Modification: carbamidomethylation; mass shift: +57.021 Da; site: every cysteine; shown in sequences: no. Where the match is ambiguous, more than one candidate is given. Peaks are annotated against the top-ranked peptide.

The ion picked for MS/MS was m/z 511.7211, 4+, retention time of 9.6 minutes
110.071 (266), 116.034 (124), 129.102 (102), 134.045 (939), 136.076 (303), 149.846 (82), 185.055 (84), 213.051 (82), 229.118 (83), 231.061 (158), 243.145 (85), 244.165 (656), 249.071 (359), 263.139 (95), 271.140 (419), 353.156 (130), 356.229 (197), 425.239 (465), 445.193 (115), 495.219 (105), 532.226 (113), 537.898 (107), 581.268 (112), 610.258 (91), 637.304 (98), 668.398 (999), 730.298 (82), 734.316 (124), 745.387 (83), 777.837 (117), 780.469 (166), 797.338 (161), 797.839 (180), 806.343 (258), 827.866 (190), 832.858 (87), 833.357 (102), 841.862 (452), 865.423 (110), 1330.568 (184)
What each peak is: 134.05: y1 | 249.07: y2 | 231.06: b2 | 610.26: b4 | 1330.57: b11 | 734.32: b12 2+ | 777.84: b13 2+ | 806.34: b14 2+ | 537.90: b14 3+ | 841.86: b15 2+ | 116.03: y1-H2O | 213.05: b2-H2O | 797.34: b14-H2O 2+ | 832.86: b15-H2O 2+ | 229.12: int(LD) | 353.16: int(HSGA) | 110.07: immonium H | 136.08: immonium Y | 797.84: b14-H2O 2+ isotope | 833.36: b15-H2O 2+ isotope
Putative IDs:
#1 DDK[+114.0429]HGSYENAVHSGALDD, probability 0.99
Precursor mass error: -0.6 ppm
Share of listed intensity explained: 50%
Backbone bonds with an ion: 9 of 17
Source protein: T-complex protein 1 subunit alpha (Tcp1, P11983)
Order not fixed by the main ion series: K3-H4, G5-V11

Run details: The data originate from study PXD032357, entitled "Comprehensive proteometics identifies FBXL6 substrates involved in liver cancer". Sample species: Mus musculus. The study asks how FBXL6 overexpression in hepatocytes drives hepatocellular carcinoma by profiling ubiquitinated proteins. Liver tissues were compared: normal liver, tumour-adjacent tissue and HCC tumours from Fbxl6 LSL;Alb-Cre and Alb-Cre mice, with two replicates per tissue group. Recorded for this sample: material: liver tissue; health: hepatocellular carcinoma. Protein cleavage by trypsin. The measurements used Orbitrap Fusion as the mass spectrometer and HCD for fragmentation.